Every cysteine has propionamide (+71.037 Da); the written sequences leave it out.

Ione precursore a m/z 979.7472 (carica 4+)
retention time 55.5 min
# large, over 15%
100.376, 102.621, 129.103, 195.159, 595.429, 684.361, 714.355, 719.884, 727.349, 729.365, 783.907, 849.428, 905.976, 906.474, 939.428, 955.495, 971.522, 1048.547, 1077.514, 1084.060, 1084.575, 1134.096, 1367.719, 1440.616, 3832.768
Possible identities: {"AKDTFGASEGLPAYLEVAGEVLMGAAPEGELKPGQAWR": "90%"}
Mods: none | Calculated monoisotopic mass: 3914.9513 Da | Bonds covered: 11 of 37 | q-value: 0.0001 | Measured neutral mass: 3914.960 Da
Interpreted peaks:
684.36 → y12++
714.36 → y6+
719.88 → y13++
783.91 → y15++
849.43 → y16++
905.98 → y17++
906.47 → y17++ iso1
955.50 → y18++
1048.55 → y20++
1077.51 → b11+
1084.06 → y21++
1084.58 → y9+
1367.72 → y12+

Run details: Species of origin: Desulfofundulus sp. TPOSR. Experimental condition: strain: TPOSR (DSM 110707); genome: GCF_011393055.1; material: cells; treatment: lactate (20 mM) as electron donor; time: mid-exponential phase. Peptides were produced with trypsin as the protease. Setup: Orbitrap Exploris 480, HCD.